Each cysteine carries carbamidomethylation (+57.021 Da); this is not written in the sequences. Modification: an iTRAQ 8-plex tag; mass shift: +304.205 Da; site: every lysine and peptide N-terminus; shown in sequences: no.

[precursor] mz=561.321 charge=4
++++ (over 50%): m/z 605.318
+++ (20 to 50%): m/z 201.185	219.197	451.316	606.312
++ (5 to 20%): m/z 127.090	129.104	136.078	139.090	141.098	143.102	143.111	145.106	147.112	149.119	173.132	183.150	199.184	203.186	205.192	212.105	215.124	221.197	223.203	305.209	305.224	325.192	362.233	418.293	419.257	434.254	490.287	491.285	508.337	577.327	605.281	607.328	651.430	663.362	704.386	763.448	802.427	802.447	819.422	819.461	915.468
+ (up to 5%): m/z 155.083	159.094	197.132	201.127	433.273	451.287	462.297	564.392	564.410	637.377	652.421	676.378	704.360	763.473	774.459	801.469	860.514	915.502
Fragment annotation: 451.32 (y1) | 508.34 (y2) | 763.47 (y5) | 860.51 (y6) | 434.25 (b1) | 491.29 (b2) | 605.32 (b3) | 704.39 (b4) | 915.47 (b6) | 325.19 (y4-NH3²⁺) | 577.33 (a3) | 305.21 (whole tag)
Sequence: EGNVPNIIIAGPPGTGK
Probability correct: 90%
Runners-up: none in contention
Mods: only the fixed ones; Elemental formula: C86[13C]14H168N26[15N]2O29; Intensity explained: 34%; Cleavages seen: 9 of 16; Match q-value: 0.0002; Source protein: Replication factor C subunit 2 (RFC2, A0ABI8A306); Position in protein: 80-96; Protein's organism: Felis catus; Measured neutral mass: 2241.255 Da

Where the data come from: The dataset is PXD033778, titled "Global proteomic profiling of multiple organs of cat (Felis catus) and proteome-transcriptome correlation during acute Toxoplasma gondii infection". Taxonomy: Felis catus. The protease used was trypsin. Data acquired on TripleTOF 5600.